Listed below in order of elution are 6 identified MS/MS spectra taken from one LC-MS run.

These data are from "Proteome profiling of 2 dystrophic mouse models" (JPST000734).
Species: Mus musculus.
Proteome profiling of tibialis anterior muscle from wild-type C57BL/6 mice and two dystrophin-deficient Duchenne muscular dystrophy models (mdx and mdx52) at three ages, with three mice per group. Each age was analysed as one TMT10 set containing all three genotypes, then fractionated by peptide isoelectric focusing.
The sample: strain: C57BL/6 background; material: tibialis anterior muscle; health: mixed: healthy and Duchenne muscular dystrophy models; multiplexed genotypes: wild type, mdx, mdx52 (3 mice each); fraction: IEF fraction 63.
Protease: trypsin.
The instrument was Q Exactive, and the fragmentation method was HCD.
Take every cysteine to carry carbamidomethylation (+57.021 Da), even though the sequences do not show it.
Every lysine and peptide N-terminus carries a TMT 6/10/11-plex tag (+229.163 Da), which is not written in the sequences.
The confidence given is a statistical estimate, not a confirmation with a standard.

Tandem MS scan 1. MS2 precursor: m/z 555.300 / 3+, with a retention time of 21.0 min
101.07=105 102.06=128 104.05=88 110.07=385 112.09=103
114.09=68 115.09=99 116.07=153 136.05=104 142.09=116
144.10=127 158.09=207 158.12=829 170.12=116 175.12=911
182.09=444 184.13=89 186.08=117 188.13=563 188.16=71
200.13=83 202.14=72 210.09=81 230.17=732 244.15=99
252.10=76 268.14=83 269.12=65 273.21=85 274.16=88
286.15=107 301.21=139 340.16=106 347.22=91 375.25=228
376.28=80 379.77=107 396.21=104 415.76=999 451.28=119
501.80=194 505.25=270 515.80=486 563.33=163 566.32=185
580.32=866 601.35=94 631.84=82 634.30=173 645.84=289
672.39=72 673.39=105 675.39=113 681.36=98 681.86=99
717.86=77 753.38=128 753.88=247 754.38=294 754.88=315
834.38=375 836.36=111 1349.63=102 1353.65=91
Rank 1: AKGDAEEMAQR
How sure: very strong
Protein: Band 4.1-like protein 2 (Epb41l2, O70318)
Location: 124-134
Explained peaks:
* 175.12 = y1
* 505.25 = y4
* 634.30 = y5
* 834.38 = y7
* 301.21 = b1
* 415.76 = b4(2+)
* 451.28 = b5(2+)
* 515.80 = b6(2+)
* 580.32 = b7(2+)
* 645.84 = b8(2+)
* 681.36 = b9(2+)
* 158.09 = y1-17
* 286.15 = y2-17
* 273.21 = a1
* 601.35 = int KGDA
* 101.07 = Q immonium
* 102.06 = E immonium
* 104.05 = M immonium
* 112.09 = R-17 immonium
* 230.17 = whole tag
* 681.86 = b9(2+) isotope

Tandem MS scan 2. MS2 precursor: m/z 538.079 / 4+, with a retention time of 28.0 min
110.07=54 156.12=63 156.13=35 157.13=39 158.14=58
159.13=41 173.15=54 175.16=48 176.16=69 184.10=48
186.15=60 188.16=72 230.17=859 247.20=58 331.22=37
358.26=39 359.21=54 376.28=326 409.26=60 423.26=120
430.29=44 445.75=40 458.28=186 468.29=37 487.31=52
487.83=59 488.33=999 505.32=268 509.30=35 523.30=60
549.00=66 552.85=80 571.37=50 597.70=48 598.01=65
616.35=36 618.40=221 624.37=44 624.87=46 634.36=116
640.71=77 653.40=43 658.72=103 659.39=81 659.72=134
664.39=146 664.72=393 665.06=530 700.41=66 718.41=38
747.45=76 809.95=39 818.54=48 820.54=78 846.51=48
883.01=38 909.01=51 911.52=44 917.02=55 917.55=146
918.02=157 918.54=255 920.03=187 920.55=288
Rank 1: EKEAEKLEEK
How sure: very strong
Protein: Uncharacterized protein C4orf54 homolog (E0CYV9)
Location: 938-947
Explained peaks:
* 376.28 = y1
* 505.32 = y2
* 634.36 = y3
* 747.45 = y4
* 552.85 = y5(2+)
* 597.70 = y9(3+)
* 359.21 = b1
* 423.26 = b3(2+)
* 523.30 = b5(2+)
* 468.29 = b6(3+)
* 549.00 = b8(3+)
* 358.26 = y1-18
* 487.31 = y2-18
* 616.35 = y3-18
* 331.22 = a1
* 230.17 = whole tag

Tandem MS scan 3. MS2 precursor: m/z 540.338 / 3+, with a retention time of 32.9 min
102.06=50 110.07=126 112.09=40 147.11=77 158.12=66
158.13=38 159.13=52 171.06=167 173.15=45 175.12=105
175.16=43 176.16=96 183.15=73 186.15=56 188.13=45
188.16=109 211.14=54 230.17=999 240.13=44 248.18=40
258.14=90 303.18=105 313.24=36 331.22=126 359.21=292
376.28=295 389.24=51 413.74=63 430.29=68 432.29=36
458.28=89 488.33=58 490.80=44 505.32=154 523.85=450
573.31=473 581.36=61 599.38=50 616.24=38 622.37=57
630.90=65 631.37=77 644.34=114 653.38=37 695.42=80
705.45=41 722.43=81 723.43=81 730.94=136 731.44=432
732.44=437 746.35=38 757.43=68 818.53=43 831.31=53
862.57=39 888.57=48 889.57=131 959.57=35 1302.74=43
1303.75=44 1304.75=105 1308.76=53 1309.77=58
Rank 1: EVDALKEK
How sure: very strong
Protein: Filamin A-interacting protein 1-like (Filip1l, Q6P6L0)
Location: 716-723
Explained peaks:
* 376.28 = y1
* 505.32 = y2
* 862.57 = y3
* 488.33 = y4(2+)
* 523.85 = y5(2+)
* 581.36 = y6(2+)
* 630.90 = y7(2+)
* 359.21 = b1
* 458.28 = b2
* 573.31 = b3
* 644.34 = b4
* 757.43 = b5
* 622.37 = b7(2+)
* 331.22 = a1
* 430.29 = a2
* 102.06 = E immonium
* 230.17 = whole tag

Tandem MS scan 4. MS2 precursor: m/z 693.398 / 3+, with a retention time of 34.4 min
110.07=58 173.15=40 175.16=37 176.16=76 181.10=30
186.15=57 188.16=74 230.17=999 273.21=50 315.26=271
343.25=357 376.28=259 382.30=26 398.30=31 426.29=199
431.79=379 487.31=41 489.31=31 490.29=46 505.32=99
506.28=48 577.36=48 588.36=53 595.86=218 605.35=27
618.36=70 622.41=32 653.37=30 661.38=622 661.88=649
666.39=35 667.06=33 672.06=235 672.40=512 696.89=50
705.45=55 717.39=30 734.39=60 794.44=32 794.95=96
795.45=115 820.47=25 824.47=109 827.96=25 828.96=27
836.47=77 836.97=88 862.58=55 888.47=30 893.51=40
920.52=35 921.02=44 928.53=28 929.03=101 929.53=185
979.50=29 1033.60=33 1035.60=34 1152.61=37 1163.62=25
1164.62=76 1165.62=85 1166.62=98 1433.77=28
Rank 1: LM(+15.99)PVSDVNDKEK
How sure: very strong
Protein: Amidophosphoribosyltransferase (Ppat, Q8CIH9)
Location: 211-222
Explained peaks:
* 376.28 = y1
* 505.32 = y2
* 862.58 = y3
* 431.79 = y3(2+)
* 489.31 = y4(2+)
* 595.86 = y6(2+)
* 653.37 = y7(2+)
* 696.89 = y8(2+)
* 794.95 = y10(2+)
* 343.25 = b1
* 490.29 = b2
* 888.47 = b6
* 487.31 = y2-18
* 426.29 = b2-64
* 622.41 = b4-64
* 824.47 = b6-64
* 1152.61 = b9-64
* 315.26 = a1
* 672.06 = parent-64(3+)
* 230.17 = whole tag
* 672.40 = parent-64(3+) isotope
* 795.45 = y10(2+) isotope

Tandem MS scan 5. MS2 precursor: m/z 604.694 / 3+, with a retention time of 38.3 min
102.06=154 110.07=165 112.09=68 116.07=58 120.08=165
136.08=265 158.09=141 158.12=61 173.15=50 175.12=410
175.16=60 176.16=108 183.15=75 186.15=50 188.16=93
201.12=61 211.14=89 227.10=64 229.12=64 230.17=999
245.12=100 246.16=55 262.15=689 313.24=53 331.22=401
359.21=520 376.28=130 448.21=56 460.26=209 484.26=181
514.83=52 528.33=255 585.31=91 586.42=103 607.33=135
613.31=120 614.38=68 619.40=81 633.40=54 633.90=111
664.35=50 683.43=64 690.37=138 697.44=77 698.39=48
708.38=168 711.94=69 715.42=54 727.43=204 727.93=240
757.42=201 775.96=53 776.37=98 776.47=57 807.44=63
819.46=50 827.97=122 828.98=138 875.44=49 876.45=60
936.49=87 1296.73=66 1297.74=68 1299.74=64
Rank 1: EPELKPLVGESR
How sure: very strong
Protein: Intermembrane lipid transfer protein VPS13C (Vps13c, Q8BX70)
Location: 1567-1578
Explained peaks:
* 175.12 = y1
* 262.15 = y2
* 448.21 = y4
* 757.42 = y7
* 614.38 = y9(2+)
* 727.43 = y11(2+)
* 359.21 = b1
* 585.31 = b3
* 698.39 = b4
* 528.33 = b5(2+)
* 633.40 = b7(2+)
* 775.96 = b10(2+)
* 158.09 = y1-17
* 245.12 = y2-17
* 331.22 = a1
* 697.44 = int PELK
* 102.06 = E immonium
* 112.09 = R-17 immonium
* 230.17 = whole tag
* 727.93 = y11(2+) isotope
* 776.47 = b10(2+) isotope

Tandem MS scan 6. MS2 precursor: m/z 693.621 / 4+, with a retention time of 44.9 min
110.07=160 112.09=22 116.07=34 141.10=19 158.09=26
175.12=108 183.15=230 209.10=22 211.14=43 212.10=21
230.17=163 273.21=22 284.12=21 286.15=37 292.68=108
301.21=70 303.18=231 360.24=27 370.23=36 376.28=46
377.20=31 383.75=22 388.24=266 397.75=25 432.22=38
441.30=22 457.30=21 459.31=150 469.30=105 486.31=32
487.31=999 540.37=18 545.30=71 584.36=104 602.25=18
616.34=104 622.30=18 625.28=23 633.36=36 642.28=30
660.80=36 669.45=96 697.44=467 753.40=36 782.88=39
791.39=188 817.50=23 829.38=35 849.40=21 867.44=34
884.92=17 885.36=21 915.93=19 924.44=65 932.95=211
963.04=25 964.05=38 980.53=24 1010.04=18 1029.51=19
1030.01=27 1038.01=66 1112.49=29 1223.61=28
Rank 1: ASVPIPIPADSRDNELNHAIEQR
How sure: very strong
Protein: Myopalladin (Mypn, Q5DTJ9)
Location: 207-229
Explained peaks:
* 175.12 = y1
* 303.18 = y2
* 432.22 = y3
* 545.30 = y4
* 616.34 = y5
* 753.40 = y6
* 377.20 = y6(2+)
* 867.44 = y7
* 980.53 = y8
* 1223.61 = y10
* 791.39 = y13(2+)
* 932.95 = y16(2+)
* 622.30 = y16(3+)
* 1038.01 = y18(2+)
* 301.21 = b1
* 388.24 = b2
* 487.31 = b3
* 584.36 = b4
* 697.44 = b5
* 1010.04 = b17(2+)
* 158.09 = y1-17
* 286.15 = y2-17
* 782.88 = y13-17(2+)
* 924.44 = y16-17(2+)
* 1029.51 = y18-17(2+)
* 370.23 = b2-18
* 469.30 = b3-18
* 273.21 = a1
* 360.24 = a2
* 459.31 = a3
* 669.45 = a5
* 183.15 = int PI-28
* 209.10 = int HA
* 211.14 = int PI
* 284.12 = int PAD
* 642.28 = int PADSRD
* 110.07 = H immonium
* 112.09 = R-17 immonium
* 230.17 = whole tag
* 1030.01 = y18-17(2+) isotope